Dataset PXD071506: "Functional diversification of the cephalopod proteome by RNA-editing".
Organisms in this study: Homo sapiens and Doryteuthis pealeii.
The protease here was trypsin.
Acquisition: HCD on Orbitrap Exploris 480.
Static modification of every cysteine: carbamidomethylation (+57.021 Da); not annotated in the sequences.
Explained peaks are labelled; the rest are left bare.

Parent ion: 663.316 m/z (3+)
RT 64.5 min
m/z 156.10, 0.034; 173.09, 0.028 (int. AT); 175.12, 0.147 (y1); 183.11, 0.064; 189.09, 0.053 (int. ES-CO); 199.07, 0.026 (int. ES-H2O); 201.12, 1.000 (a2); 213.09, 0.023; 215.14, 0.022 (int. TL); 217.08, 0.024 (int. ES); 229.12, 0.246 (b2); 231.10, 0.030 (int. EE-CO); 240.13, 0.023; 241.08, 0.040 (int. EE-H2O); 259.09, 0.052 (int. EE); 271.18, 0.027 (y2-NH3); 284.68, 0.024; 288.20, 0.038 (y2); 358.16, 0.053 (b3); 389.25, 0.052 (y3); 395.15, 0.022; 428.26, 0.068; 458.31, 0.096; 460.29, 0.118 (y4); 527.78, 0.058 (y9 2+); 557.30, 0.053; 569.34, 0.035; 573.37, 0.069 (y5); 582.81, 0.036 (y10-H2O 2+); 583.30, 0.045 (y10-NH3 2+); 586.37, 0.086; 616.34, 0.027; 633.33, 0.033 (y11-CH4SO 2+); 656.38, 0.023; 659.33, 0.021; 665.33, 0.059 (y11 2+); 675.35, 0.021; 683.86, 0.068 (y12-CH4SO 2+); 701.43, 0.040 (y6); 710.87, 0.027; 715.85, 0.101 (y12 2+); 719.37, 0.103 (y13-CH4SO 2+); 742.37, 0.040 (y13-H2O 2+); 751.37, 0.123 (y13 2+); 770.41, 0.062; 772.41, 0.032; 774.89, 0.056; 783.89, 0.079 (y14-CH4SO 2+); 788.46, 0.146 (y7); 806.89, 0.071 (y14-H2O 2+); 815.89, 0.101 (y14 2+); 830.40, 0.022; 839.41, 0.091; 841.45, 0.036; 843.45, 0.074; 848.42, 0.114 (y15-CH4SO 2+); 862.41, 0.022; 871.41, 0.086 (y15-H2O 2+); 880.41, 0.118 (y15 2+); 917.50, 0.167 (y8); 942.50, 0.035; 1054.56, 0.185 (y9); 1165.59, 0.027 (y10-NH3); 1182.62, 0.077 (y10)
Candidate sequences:
- DLEEATM(+15.99)QHESQIATLR (prob. 99%)
Mods: oxidation on M7 | Elemental formula: C81H134N24O32S | Matched intensity: 78% | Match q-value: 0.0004 | Observed mass: 1986.926 Da | Stretches of unproven order: D1-L2
Probably co-isolated: KAAADTTLAMATANVEPVGR, charge 3, m/z 663.01; its peaks: 428.26 = y4, 557.30 = y5, 659.33 = b7, 770.41 = y7, 772.41 = b8, 841.45 = y8, 843.45 = b9, 942.50 = y9